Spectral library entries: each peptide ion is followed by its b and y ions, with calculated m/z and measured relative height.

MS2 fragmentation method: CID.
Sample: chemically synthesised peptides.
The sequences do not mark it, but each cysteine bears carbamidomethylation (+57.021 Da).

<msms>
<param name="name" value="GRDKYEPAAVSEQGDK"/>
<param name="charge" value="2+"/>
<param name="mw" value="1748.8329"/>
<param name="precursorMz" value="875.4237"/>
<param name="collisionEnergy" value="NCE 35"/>
<peaks>
<pt moz="802.371" ab="1.00" annotation="b15 2+"/>
<pt moz="749.358" ab="0.71" annotation="b6"/>
<pt moz="1001.490" ab="0.60" annotation="y10"/>
<pt moz="1087.553" ab="0.48" annotation="b10"/>
<pt moz="663.294" ab="0.36" annotation="y6"/>
<pt moz="1303.628" ab="0.26" annotation="b12"/>
<pt moz="988.485" ab="0.22" annotation="b9"/>
<pt moz="762.363" ab="0.15" annotation="y7"/>
<pt moz="917.448" ab="0.13" annotation="b8"/>
<pt moz="833.400" ab="0.11" annotation="y8"/>
<pt moz="1421.691" ab="0.09" annotation="y13"/>
<pt moz="1130.532" ab="0.08" annotation="y11"/>
<pt moz="1431.686" ab="0.08" annotation="b13"/>
<pt moz="447.220" ab="0.07" annotation="y4"/>
<pt moz="620.315" ab="0.07" annotation="b5"/>
<pt moz="716.347" ab="0.07" annotation="b13 2+"/>
<pt moz="329.157" ab="0.07" annotation="b3"/>
<pt moz="1174.585" ab="0.06" annotation="b11"/>
<pt moz="1293.596" ab="0.05" annotation="y12"/>
<pt moz="319.161" ab="0.04" annotation="y3"/>
<pt moz="576.262" ab="0.04" annotation="y5"/>
<pt moz="1603.735" ab="0.04" annotation="b15"/>
<pt moz="544.280" ab="0.04" annotation="b10 2+"/>
<pt moz="457.252" ab="0.04" annotation="b4"/>
<pt moz="711.349" ab="0.04" annotation="y13 2+"/>
<pt moz="1536.718" ab="0.03" annotation="y14"/>
<pt moz="846.410" ab="0.03" annotation="b7"/>
<pt moz="1488.708" ab="0.03" annotation="b14"/>
<pt moz="587.796" ab="0.02" annotation="b11 2+"/>
<pt moz="652.318" ab="0.02" annotation="b12 2+"/>
<pt moz="904.437" ab="0.02" annotation="y9"/>
<pt moz="744.857" ab="0.02" annotation="b14 2+"/>
<pt moz="501.249" ab="0.01" annotation="y10 2+"/>
<pt moz="494.746" ab="0.01" annotation="b9 2+"/>
<pt moz="262.140" ab="0.01" annotation="y2"/>
<pt moz="768.862" ab="0.01" annotation="y14 2+"/>
<pt moz="647.302" ab="0.01" annotation="y12 2+"/>
<pt moz="459.227" ab="0.01" annotation="b8 2+"/>
<pt moz="417.204" ab="0.01" annotation="y8 2+"/>
</peaks>
</msms>

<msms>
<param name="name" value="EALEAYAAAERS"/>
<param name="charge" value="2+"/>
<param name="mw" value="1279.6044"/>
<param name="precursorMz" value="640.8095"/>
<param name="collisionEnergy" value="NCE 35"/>
<peaks>
<pt moz="588.288" ab="1.00" annotation="b11 2+"/>
<pt moz="767.368" ab="0.34" annotation="y7"/>
<pt moz="604.305" ab="0.31" annotation="y6"/>
<pt moz="462.231" ab="0.28" annotation="y4"/>
<pt moz="533.268" ab="0.26" annotation="y5"/>
<pt moz="838.405" ab="0.22" annotation="y8"/>
<pt moz="391.194" ab="0.13" annotation="y3"/>
<pt moz="819.388" ab="0.13" annotation="b8"/>
<pt moz="748.351" ab="0.12" annotation="b7"/>
<pt moz="967.448" ab="0.11" annotation="y9"/>
<pt moz="677.314" ab="0.11" annotation="b6"/>
<pt moz="890.425" ab="0.09" annotation="b9"/>
<pt moz="514.251" ab="0.08" annotation="b5"/>
<pt moz="314.171" ab="0.07" annotation="b3"/>
<pt moz="1019.468" ab="0.06" annotation="b10"/>
<pt moz="262.151" ab="0.06" annotation="y2"/>
<pt moz="443.214" ab="0.05" annotation="b4"/>
<pt moz="540.770" ab="0.04" annotation="y10 2+"/>
<pt moz="1080.532" ab="0.03" annotation="y10"/>
<pt moz="201.087" ab="0.02" annotation="b2"/>
<pt moz="484.228" ab="0.01" annotation="y9 2+"/>
<pt moz="384.188" ab="0.01" annotation="y7 2+"/>
<pt moz="576.288" ab="0.01" annotation="y11 2+"/>
<pt moz="1175.569" ab="0.01" annotation="b11"/>
<pt moz="1151.569" ab="0.01" annotation="y11"/>
</peaks>
</msms>

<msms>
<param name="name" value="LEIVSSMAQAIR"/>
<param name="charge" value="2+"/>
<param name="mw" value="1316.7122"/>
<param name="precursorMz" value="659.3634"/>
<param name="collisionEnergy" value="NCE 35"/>
<peaks>
<pt moz="863.440" ab="1.00" annotation="y8"/>
<pt moz="1143.608" ab="0.60" annotation="b11"/>
<pt moz="602.821" ab="0.59" annotation="y11 2+"/>
<pt moz="962.509" ab="0.50" annotation="y9"/>
<pt moz="558.336" ab="0.48" annotation="y5"/>
<pt moz="776.408" ab="0.44" annotation="y7"/>
<pt moz="487.299" ab="0.42" annotation="y4"/>
<pt moz="1075.593" ab="0.40" annotation="y10"/>
<pt moz="356.218" ab="0.39" annotation="b3"/>
<pt moz="455.286" ab="0.35" annotation="b4"/>
<pt moz="243.134" ab="0.34" annotation="b2"/>
<pt moz="1030.524" ab="0.32" annotation="b10"/>
<pt moz="359.240" ab="0.28" annotation="y3"/>
<pt moz="689.376" ab="0.24" annotation="y6"/>
<pt moz="288.203" ab="0.24" annotation="y2"/>
<pt moz="538.300" ab="0.23" annotation="y10 2+"/>
<pt moz="959.487" ab="0.21" annotation="b9"/>
<pt moz="831.428" ab="0.20" annotation="b8"/>
<pt moz="760.391" ab="0.20" annotation="b7"/>
<pt moz="542.318" ab="0.16" annotation="b5"/>
<pt moz="629.350" ab="0.15" annotation="b6"/>
<pt moz="432.224" ab="0.02" annotation="y8 2+"/>
<pt moz="345.192" ab="0.01" annotation="y6 2+"/>
<pt moz="1204.635" ab="0.01" annotation="y11"/>
</peaks>
</msms>

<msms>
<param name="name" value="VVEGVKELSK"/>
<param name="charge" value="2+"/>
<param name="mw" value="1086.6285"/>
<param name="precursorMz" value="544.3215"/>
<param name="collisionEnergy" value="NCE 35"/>
<peaks>
<pt moz="889.499" ab="1.00" annotation="y8"/>
<pt moz="445.253" ab="0.93" annotation="y8 2+"/>
<pt moz="494.787" ab="0.64" annotation="y9 2+"/>
<pt moz="760.456" ab="0.58" annotation="y7"/>
<pt moz="604.366" ab="0.26" annotation="y5"/>
<pt moz="941.530" ab="0.21" annotation="b9"/>
<pt moz="199.144" ab="0.20" annotation="b2"/>
<pt moz="476.271" ab="0.14" annotation="y4"/>
<pt moz="347.229" ab="0.14" annotation="y3"/>
<pt moz="741.414" ab="0.14" annotation="b7"/>
<pt moz="854.498" ab="0.13" annotation="b8"/>
<pt moz="703.435" ab="0.09" annotation="y6"/>
<pt moz="385.208" ab="0.08" annotation="b4"/>
<pt moz="427.753" ab="0.07" annotation="b8 2+"/>
<pt moz="234.145" ab="0.07" annotation="y2"/>
<pt moz="380.732" ab="0.07" annotation="y7 2+"/>
<pt moz="484.277" ab="0.07" annotation="b5"/>
<pt moz="328.187" ab="0.05" annotation="b3"/>
<pt moz="988.567" ab="0.05" annotation="y9"/>
<pt moz="612.372" ab="0.02" annotation="b6"/>
<pt moz="371.211" ab="0.01" annotation="b7 2+"/>
<pt moz="302.687" ab="0.01" annotation="y5 2+"/>
<pt moz="352.221" ab="0.01" annotation="y6 2+"/>
</peaks>
</msms>

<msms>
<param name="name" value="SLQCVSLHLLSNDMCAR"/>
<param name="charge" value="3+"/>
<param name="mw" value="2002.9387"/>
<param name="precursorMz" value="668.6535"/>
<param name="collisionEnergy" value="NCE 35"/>
<peaks>
<pt moz="853.329" ab="1.00" annotation="y7"/>
<pt moz="576.316" ab="0.88" annotation="b10 2+"/>
<pt moz="902.419" ab="0.79" annotation="y15 2+"/>
<pt moz="838.389" ab="0.70" annotation="y14 2+"/>
<pt moz="519.774" ab="0.44" annotation="b9 2+"/>
<pt moz="537.227" ab="0.41" annotation="y4"/>
<pt moz="652.254" ab="0.40" annotation="y5"/>
<pt moz="766.297" ab="0.33" annotation="y6"/>
<pt moz="734.367" ab="0.32" annotation="b13 2+"/>
<pt moz="915.421" ab="0.26" annotation="b16 2+"/>
<pt moz="406.187" ab="0.24" annotation="y3"/>
<pt moz="619.832" ab="0.23" annotation="b11 2+"/>
<pt moz="1038.540" ab="0.22" annotation="b9"/>
<pt moz="758.374" ab="0.20" annotation="y13 2+"/>
<pt moz="708.840" ab="0.20" annotation="y12 2+"/>
<pt moz="463.232" ab="0.18" annotation="b8 2+"/>
<pt moz="427.168" ab="0.16" annotation="y7 2+"/>
<pt moz="1151.624" ab="0.16" annotation="b10"/>
<pt moz="925.456" ab="0.13" annotation="b8"/>
<pt moz="799.887" ab="0.13" annotation="b14 2+"/>
<pt moz="588.281" ab="0.13" annotation="b5"/>
<pt moz="540.252" ab="0.10" annotation="y9 2+"/>
<pt moz="608.782" ab="0.09" annotation="y10 2+"/>
<pt moz="489.213" ab="0.09" annotation="b4"/>
<pt moz="1079.497" ab="0.06" annotation="y9"/>
<pt moz="483.710" ab="0.06" annotation="y8 2+"/>
<pt moz="966.413" ab="0.06" annotation="y8"/>
<pt moz="329.182" ab="0.05" annotation="b3"/>
<pt moz="383.652" ab="0.04" annotation="y6 2+"/>
<pt moz="201.123" ab="0.04" annotation="b2"/>
<pt moz="246.156" ab="0.04" annotation="y2"/>
<pt moz="1238.656" ab="0.03" annotation="b11"/>
<pt moz="676.853" ab="0.03" annotation="b12 2+"/>
<pt moz="788.397" ab="0.03" annotation="b7"/>
<pt moz="269.117" ab="0.03" annotation="y4 2+"/>
<pt moz="675.313" ab="0.02" annotation="b6"/>
<pt moz="958.961" ab="0.01" annotation="y16 2+"/>
<pt moz="1216.556" ab="0.01" annotation="y10"/>
<pt moz="1329.640" ab="0.01" annotation="y11"/>
<pt moz="203.597" ab="0.01" annotation="y3 2+"/>
<pt moz="1352.699" ab="0.01" annotation="b12"/>
<pt moz="1467.726" ab="0.01" annotation="b13"/>
<pt moz="665.324" ab="0.01" annotation="y11 2+"/>
</peaks>
</msms>

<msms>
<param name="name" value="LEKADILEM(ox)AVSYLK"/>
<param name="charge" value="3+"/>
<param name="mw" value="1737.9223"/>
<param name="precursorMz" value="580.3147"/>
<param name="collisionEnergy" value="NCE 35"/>
<peaks>
<pt moz="510.292" ab="1.00" annotation="y4"/>
<pt moz="609.361" ab="0.86" annotation="y5"/>
<pt moz="680.398" ab="0.84" annotation="y6"/>
<pt moz="827.433" ab="0.70" annotation="y7"/>
<pt moz="530.273" ab="0.67" annotation="b9 2+"/>
<pt moz="783.461" ab="0.64" annotation="b7"/>
<pt moz="796.916" ab="0.64" annotation="b14 2+"/>
<pt moz="670.377" ab="0.54" annotation="b6"/>
<pt moz="478.742" ab="0.52" annotation="y8 2+"/>
<pt moz="565.792" ab="0.49" annotation="b10 2+"/>
<pt moz="748.905" ab="0.44" annotation="y13 2+"/>
<pt moz="414.220" ab="0.42" annotation="y7 2+"/>
<pt moz="456.755" ab="0.37" annotation="b8 2+"/>
<pt moz="615.326" ab="0.35" annotation="b11 2+"/>
<pt moz="535.284" ab="0.35" annotation="y9 2+"/>
<pt moz="956.476" ab="0.30" annotation="y8"/>
<pt moz="423.260" ab="0.26" annotation="y3"/>
<pt moz="912.504" ab="0.25" annotation="b8"/>
<pt moz="740.374" ab="0.25" annotation="b13 2+"/>
<pt moz="557.293" ab="0.22" annotation="b5"/>
<pt moz="658.842" ab="0.22" annotation="b12 2+"/>
<pt moz="392.234" ab="0.16" annotation="b7 2+"/>
<pt moz="813.426" ab="0.14" annotation="y14 2+"/>
<pt moz="243.134" ab="0.12" annotation="b2"/>
<pt moz="260.197" ab="0.08" annotation="y2"/>
<pt moz="684.858" ab="0.06" annotation="y12 2+"/>
<pt moz="371.229" ab="0.06" annotation="b3"/>
<pt moz="1130.576" ab="0.02" annotation="b10"/>
<pt moz="335.692" ab="0.02" annotation="b6 2+"/>
<pt moz="1059.539" ab="0.02" annotation="b9"/>
<pt moz="340.703" ab="0.02" annotation="y6 2+"/>
<pt moz="1069.560" ab="0.02" annotation="y9"/>
<pt moz="591.826" ab="0.02" annotation="y10 2+"/>
<pt moz="305.184" ab="0.01" annotation="y5 2+"/>
<pt moz="1479.740" ab="0.01" annotation="b13"/>
<pt moz="255.650" ab="0.01" annotation="y4 2+"/>
<pt moz="1229.645" ab="0.01" annotation="b11"/>
<pt moz="279.150" ab="0.01" annotation="b5 2+"/>
<pt moz="1182.644" ab="0.01" annotation="y10"/>
<pt moz="1316.677" ab="0.01" annotation="b12"/>
<pt moz="186.118" ab="0.01" annotation="b3 2+"/>
<pt moz="1368.708" ab="0.01" annotation="y12"/>
</peaks>
</msms>

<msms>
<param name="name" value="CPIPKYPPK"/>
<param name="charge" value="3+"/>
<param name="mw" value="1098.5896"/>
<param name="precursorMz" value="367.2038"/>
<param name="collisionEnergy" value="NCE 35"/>
<peaks>
<pt moz="470.287" ab="1.00" annotation="y8 2+"/>
<pt moz="341.218" ab="0.95" annotation="y3"/>
<pt moz="258.091" ab="0.56" annotation="b2"/>
<pt moz="252.644" ab="0.53" annotation="y4 2+"/>
<pt moz="428.723" ab="0.42" annotation="b7 2+"/>
<pt moz="504.282" ab="0.37" annotation="y4"/>
<pt moz="421.760" ab="0.34" annotation="y7 2+"/>
<pt moz="371.175" ab="0.27" annotation="b3"/>
<pt moz="468.228" ab="0.26" annotation="b4"/>
<pt moz="477.249" ab="0.21" annotation="b8 2+"/>
<pt moz="380.197" ab="0.19" annotation="b6 2+"/>
<pt moz="244.166" ab="0.18" annotation="y2"/>
<pt moz="596.323" ab="0.17" annotation="b5"/>
<pt moz="298.665" ab="0.15" annotation="b5 2+"/>
<pt moz="147.113" ab="0.15" annotation="y1"/>
<pt moz="316.692" ab="0.13" annotation="y5 2+"/>
<pt moz="171.113" ab="0.09" annotation="y3 2+"/>
<pt moz="729.429" ab="0.08" annotation="y6"/>
<pt moz="632.377" ab="0.03" annotation="y5"/>
<pt moz="856.439" ab="0.01" annotation="b7"/>
<pt moz="759.386" ab="0.01" annotation="b6"/>
<pt moz="842.513" ab="0.01" annotation="y7"/>
</peaks>
</msms>